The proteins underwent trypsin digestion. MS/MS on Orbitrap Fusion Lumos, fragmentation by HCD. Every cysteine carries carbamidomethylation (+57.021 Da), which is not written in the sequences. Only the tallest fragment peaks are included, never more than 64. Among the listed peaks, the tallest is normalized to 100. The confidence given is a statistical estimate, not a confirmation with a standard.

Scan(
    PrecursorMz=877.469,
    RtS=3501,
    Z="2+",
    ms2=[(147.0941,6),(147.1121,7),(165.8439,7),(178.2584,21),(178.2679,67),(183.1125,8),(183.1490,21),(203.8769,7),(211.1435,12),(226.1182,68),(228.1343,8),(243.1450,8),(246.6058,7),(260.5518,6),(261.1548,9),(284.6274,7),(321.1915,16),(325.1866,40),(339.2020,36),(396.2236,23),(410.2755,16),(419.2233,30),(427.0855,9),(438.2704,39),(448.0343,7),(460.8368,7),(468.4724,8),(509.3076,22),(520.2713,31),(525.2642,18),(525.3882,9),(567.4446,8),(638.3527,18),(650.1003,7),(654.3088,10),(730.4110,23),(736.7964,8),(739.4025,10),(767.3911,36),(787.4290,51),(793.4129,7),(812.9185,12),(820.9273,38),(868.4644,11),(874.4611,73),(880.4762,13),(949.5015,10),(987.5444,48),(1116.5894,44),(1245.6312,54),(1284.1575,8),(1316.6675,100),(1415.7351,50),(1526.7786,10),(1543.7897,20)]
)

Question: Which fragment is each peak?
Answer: 147.1121 -> y1 +K; 261.1548 -> y2 +N; 419.2233 -> y4 +SA; 520.2713 -> y5 +T; 730.4110 -> y7 +PL; 787.4290 -> y8 +G; 874.4611 -> y9 +S; 987.5444 -> y10 +I; 1116.5894 -> y11 +E; 1245.6312 -> y12 +E; 1316.6675 -> y13 +A; 1415.7351 -> y14 +V; 1543.7897 -> y15 +Q; 820.9273 -> y16++ +P; 211.1435 -> b2 +LP; 339.2020 -> b3 +Q; 438.2704 -> b4 +V; 509.3076 -> b5 +A; 638.3527 -> b6 +E; 767.3911 -> b7 +E; 880.4762 -> b8 +I; 243.1450 -> y2-H2O; 1526.7786 -> y15-NH3; 321.1915 -> b3-H2O; 949.5015 -> b9-H2O; 183.1490 -> a2; 410.2755 -> a4; 868.4644 -> prec-H2O++; 226.1182 -> internal-PQ; 228.1343 -> internal-QV; 325.1866 -> internal-PQV; 396.2236 -> internal-PQVA; 525.2642 -> internal-PQVAE; 654.3088 -> internal-PQVAEE

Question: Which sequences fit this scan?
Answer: {"LPQVAEEISGPLTSANK": "high"}

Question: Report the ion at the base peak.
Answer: m/z 1316.6675 is assigned as y13, that is, the last 13 residues (AEEISGPLTSANK), charge 1+.